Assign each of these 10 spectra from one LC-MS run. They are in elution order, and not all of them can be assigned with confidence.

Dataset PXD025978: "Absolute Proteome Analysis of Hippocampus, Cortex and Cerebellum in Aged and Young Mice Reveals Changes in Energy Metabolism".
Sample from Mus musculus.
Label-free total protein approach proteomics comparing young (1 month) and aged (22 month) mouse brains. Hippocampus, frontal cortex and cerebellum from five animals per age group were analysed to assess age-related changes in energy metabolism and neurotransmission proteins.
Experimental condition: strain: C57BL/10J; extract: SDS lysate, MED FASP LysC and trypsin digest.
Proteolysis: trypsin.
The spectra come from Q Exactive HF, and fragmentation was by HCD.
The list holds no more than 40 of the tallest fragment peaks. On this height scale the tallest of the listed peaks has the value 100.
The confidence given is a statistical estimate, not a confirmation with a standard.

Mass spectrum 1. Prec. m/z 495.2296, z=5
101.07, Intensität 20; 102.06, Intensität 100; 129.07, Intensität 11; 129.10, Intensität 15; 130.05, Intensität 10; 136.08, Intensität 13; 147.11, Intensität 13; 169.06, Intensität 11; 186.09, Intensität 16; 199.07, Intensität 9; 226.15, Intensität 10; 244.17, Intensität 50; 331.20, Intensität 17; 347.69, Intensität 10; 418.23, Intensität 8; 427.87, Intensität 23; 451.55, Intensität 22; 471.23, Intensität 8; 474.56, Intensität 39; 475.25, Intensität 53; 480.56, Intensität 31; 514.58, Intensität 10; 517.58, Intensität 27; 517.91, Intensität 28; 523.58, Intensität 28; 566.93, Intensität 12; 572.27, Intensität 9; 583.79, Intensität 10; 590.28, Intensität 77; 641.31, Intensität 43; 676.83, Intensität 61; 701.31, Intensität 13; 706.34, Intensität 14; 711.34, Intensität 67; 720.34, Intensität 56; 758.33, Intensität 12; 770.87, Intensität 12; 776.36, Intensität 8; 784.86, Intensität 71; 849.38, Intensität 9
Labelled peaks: {"Imm-E": 102.06, "y6": 590.28, "b14 2+": 784.86, "b13-H2O 2+": 711.34, "b12 2+": 676.83, "b13 2+": 720.34, "y5": 475.25, "y2": 244.17, "b11 2+": 641.31, "b13 3+": 480.56, "b14 3+": 523.58, "b11 3+": 427.87, "b12 3+": 451.55, "Imm-Q": 101.07, "y3": 331.20, "GQ internal": 186.09, "y1-H2O": 129.10, "y7-NH3": 701.31, "y1": 147.11, "y8-NH3": 758.33, "b5 2+": 347.69, "y2-H2O": 226.15, "b10 2+": 583.79, "b15 2+": 849.38, "y6-H2O": 572.27, "b14-NH3 2+": 776.36, "y4": 418.23}
Interpretation: TRWLHSGRGDDASEEGQN(deam)GSSPK (99%)
Monoisotopic mass: 2471.1062 Da
Mass error: +2.2 ppm
Backbone bonds with an ion: 13 of 22
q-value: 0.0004

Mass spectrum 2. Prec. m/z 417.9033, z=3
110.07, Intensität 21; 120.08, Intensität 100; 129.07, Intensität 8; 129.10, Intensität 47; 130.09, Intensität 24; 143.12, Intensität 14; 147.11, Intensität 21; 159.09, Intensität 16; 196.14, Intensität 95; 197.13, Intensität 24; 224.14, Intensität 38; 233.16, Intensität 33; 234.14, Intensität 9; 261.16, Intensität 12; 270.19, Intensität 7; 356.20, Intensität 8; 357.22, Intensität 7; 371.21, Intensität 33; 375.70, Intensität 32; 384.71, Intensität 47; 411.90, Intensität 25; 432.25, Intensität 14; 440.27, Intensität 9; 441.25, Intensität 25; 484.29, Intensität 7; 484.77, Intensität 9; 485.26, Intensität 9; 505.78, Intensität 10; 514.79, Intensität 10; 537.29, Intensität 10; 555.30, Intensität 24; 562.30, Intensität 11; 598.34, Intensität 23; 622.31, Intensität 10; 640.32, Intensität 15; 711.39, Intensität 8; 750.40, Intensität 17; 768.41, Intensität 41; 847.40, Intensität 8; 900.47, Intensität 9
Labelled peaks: -
Interpretation: no peptide assigned

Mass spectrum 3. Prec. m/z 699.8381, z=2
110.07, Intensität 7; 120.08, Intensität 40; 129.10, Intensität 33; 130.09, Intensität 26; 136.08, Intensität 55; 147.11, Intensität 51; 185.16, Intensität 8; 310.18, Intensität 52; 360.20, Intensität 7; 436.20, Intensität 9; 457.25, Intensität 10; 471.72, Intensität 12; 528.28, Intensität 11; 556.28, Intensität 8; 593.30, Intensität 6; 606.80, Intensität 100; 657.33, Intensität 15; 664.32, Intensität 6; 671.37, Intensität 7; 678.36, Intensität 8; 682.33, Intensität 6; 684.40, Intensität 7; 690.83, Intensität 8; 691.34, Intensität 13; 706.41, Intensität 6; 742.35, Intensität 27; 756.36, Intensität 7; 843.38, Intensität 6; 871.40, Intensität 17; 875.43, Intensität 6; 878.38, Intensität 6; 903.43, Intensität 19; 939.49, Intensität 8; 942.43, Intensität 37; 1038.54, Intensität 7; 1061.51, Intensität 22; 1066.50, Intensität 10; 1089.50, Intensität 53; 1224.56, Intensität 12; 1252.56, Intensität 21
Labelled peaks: {"y10 2+": 606.80, "Imm-Y": 136.08, "b10": 1089.50, "y2": 310.18, "y1": 147.11, "Imm-F": 120.08, "b9": 942.43, "y1-H2O": 129.10, "b7": 742.35, "y1-NH3": 130.09, "a10": 1061.51, "b11": 1252.56, "b8": 871.40, "y5": 657.33, "a11": 1224.56, "b9 2+": 471.72, "y4": 528.28, "y3": 457.25, "b8 2+": 436.20, "parent-H2O 2+": 690.83, "b5": 556.28, "y11 2+": 664.32, "y7": 843.38}
Interpretation: AN(deam)NRVADEAFYK (95%)
Monoisotopic mass: 1397.6575 Da
Mass error: +2.9 ppm
Backbone bonds with an ion: 8 of 11
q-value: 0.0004

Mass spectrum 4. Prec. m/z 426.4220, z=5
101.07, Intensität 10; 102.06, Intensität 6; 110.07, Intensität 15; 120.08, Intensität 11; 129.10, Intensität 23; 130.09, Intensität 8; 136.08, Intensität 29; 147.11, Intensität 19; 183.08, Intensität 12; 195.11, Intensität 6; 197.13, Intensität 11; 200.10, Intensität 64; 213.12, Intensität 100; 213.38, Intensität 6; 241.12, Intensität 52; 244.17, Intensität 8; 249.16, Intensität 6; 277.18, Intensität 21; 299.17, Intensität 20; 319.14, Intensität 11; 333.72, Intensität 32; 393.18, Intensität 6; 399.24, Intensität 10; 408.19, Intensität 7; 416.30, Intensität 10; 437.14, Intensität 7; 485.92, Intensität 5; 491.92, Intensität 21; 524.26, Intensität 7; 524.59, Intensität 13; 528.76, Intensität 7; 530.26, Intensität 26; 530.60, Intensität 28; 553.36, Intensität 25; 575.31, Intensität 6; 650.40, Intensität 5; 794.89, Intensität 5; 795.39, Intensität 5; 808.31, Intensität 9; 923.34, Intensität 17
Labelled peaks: {"b2": 200.10, "y5 2+": 333.72, "y13 3+ isotope": 530.60, "y13 3+": 530.26, "y4": 553.36, "y1-H2O": 129.10, "y12 3+": 491.92, "y4 2+": 277.18, "b3": 299.17, "y1": 147.11, "Imm-H": 110.07, "b2-NH3": 183.08, "Imm-Q": 101.07, "y3": 416.30, "y1-NH3": 130.09, "DSD(-h2o)H internal": 437.14, "Imm-E": 102.06, "y13 2+ isotope": 795.39, "y13 2+": 794.89}
Interpretation: AQVQLDSD(-h2o)HLEEDIHRLK (10%) or AQVQLD(-h2o)SDHLEEDIHRLK (10%) or AQVQLDSDHLEED(-h2o)IHRLK (10%)

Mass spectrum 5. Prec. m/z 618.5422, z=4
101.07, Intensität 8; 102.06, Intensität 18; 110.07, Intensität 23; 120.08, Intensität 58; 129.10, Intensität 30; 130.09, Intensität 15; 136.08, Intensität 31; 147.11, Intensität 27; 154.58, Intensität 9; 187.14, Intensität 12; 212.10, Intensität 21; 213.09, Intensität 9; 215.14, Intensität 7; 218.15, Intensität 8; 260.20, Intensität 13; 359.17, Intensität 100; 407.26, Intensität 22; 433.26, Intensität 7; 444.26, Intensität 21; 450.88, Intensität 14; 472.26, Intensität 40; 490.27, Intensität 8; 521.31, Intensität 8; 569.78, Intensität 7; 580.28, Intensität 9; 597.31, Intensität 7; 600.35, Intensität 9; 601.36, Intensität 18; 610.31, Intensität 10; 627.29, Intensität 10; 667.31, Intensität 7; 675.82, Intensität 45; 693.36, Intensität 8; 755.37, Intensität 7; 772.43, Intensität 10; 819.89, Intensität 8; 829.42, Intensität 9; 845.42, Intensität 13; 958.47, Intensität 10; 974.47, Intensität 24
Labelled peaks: {"Imm-F": 120.08, "y12 2+": 675.82, "y1-H2O": 129.10, "y1": 147.11, "b8": 974.47, "Imm-H": 110.07, "Imm-E": 102.06, "b5": 601.36, "y1-NH3": 130.09, "y12 3+": 450.88, "b7": 845.42, "y11 2+": 627.29, "y2": 218.15, "b11 2+": 667.31, "y10 2+": 569.78}
Interpretation: LRFP(ox)AEDEFPDLSSHNNHMAK (30%)

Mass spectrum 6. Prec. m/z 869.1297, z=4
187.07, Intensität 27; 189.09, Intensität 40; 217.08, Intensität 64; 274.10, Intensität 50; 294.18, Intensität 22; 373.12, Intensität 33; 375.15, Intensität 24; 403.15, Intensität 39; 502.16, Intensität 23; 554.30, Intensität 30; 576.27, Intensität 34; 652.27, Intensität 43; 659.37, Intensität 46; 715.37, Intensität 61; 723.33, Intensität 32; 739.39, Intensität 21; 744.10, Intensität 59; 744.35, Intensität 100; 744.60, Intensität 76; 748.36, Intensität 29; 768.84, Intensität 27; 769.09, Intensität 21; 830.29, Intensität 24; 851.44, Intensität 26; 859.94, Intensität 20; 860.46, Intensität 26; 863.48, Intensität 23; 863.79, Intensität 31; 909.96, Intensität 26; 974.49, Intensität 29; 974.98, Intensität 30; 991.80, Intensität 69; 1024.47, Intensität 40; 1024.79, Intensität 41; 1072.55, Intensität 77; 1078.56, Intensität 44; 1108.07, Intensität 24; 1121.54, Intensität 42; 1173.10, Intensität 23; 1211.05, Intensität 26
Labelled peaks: {"y21-H3PO4 2+": 1072.55, "b2": 217.08, "b3": 274.10, "y6": 652.27, "y21 2+": 1121.54, "a2": 189.09, "b4": 403.15, "PCGD internal": 373.12, "y6-H3PO4": 554.30, "y19-H3PO4 2+": 974.49, "y18-H3PO4 2+": 909.96, "y22-H3PO4 2+": 1108.07, "a4": 375.15, "PCGDE internal": 502.16}
Interpretation: SEGEPCGDEGAEAPVEGDIHYQRGGAPLPPSGS(ph)K (40%) or SEGEPCGDEGAEAPVEGDIHYQRGGAPLPPS(ph)GSK (20%)

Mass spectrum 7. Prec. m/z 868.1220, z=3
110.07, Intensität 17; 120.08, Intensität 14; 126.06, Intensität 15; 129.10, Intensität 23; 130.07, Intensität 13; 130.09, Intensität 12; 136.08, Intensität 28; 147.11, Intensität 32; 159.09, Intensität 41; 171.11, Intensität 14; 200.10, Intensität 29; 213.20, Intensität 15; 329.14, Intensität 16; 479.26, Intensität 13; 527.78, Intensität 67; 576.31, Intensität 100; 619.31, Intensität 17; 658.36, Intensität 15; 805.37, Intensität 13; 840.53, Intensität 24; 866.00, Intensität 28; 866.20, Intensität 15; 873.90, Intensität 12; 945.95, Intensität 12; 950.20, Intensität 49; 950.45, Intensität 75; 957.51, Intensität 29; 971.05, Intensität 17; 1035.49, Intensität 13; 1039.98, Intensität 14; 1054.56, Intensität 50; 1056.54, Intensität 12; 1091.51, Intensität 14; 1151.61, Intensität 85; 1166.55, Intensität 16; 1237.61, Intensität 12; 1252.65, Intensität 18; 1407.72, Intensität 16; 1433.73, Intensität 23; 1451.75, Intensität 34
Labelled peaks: {"y10 2+": 576.31, "y10": 1151.61, "y9 2+": 527.78, "y9": 1054.56, "Imm-W": 159.09, "b14": 1451.75, "y1": 147.11, "y8": 957.51, "b2": 200.10, "b14-H2O": 1433.73, "y1-H2O": 129.10, "y11": 1252.65, "b12 2+": 619.31, "b3": 329.14, "y5": 658.36, "y8 2+": 479.26, "y1-NH3": 130.09, "b12": 1237.61}
Interpretation: AQEILARDGPN(deam)ALTPPPTTPEWVK (70%) or AQEILAR(cit)DGPNALTPPPTTPEWVK (5%)

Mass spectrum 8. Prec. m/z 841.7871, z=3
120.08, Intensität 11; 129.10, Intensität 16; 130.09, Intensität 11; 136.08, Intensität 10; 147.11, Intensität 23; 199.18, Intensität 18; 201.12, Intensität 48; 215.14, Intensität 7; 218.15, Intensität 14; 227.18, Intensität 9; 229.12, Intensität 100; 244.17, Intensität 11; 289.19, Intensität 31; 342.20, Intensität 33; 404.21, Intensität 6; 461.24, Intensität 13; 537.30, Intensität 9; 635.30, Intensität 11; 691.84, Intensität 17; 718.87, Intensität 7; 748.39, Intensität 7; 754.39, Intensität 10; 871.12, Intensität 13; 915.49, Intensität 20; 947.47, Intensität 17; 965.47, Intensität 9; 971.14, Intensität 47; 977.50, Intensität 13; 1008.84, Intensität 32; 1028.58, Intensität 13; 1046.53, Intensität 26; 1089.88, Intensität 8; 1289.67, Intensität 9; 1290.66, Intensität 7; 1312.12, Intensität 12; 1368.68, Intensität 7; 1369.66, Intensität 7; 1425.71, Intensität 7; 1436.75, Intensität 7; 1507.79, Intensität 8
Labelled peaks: {"y1": 147.11, "y9": 915.49, "b12 2+": 691.84, "y1-H2O": 129.10, "y10": 1028.58, "b11 2+": 635.30, "y1-NH3": 130.09, "Imm-F": 120.08, "b13 2+": 748.39}
Interpretation: FRGHLDNISNN(deam)LLIGAINIENGK (20%) or FRGHLDNISN(deam)NLLIGAINIENGK (20%) or FRGHLDN(deam)ISNNLLIGAINIENGK (15%)

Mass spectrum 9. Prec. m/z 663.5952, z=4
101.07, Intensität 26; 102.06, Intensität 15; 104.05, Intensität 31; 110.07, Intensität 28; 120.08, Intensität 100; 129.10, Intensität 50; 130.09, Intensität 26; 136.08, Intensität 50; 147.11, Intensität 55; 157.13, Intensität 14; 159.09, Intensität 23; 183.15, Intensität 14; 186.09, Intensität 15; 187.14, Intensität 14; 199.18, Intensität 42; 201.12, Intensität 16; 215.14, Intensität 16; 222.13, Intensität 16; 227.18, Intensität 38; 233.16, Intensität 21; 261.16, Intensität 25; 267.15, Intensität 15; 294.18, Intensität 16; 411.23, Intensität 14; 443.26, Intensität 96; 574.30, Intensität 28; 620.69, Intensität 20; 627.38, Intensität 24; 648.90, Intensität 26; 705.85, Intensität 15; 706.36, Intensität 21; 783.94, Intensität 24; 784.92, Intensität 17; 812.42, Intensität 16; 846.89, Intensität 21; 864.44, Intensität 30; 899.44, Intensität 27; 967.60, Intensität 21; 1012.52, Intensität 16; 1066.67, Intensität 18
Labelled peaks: {"y4": 443.26, "y1": 147.11, "y1-H2O": 129.10, "a2": 199.18, "b2": 227.18, "Imm-M": 104.05, "y5": 574.30, "y8": 899.44, "Imm-Q": 101.07, "y1-NH3": 130.09, "b13 2+": 784.92, "y4 2+": 222.13, "y9": 1012.52, "Imm-E": 102.06}
Interpretation: LLIEMEQRLEQGQAID(-h2o)DLMPAQK (20%) or LLIEMEQRLEQGQAIDD(-h2o)LMPAQK (20%)

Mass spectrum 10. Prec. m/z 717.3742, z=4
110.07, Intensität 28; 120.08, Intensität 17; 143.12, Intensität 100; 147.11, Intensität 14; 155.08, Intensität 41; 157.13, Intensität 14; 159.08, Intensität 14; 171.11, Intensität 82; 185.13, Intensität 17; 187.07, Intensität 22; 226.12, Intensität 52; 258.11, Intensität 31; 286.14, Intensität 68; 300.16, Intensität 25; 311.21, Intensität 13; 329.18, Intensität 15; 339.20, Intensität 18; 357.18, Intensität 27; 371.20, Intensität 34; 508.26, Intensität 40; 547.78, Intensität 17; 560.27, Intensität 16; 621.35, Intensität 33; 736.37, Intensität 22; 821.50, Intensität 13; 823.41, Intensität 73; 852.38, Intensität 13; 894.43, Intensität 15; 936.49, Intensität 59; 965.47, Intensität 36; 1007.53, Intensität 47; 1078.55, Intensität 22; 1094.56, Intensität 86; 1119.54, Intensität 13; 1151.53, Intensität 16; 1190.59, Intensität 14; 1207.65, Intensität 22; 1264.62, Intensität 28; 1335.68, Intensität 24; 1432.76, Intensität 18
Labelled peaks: {"y10": 1094.56, "y7": 823.41, "y8": 936.49, "PGA internal": 226.12, "y9": 1007.53, "PG internal": 155.08, "y4": 508.26, "b4": 371.20, "y5": 621.35, "ADA internal": 258.11, "Imm-H": 110.07, "b3": 300.16, "y6": 736.37, "AD internal": 187.07, "y11": 1207.65, "y14": 1432.76, "LPGA internal": 339.20, "y10 2+": 547.78, "b2": 185.13, "GALS internal": 329.18, "a2": 157.13, "y1": 147.11, "AS internal": 159.08}
Interpretation: IADALASAAGHLDDLPGALSALSDLH(ox)AHK (35%) or IADALASAAGHLDDLPGALSALSDLHAH(ox)K (35%)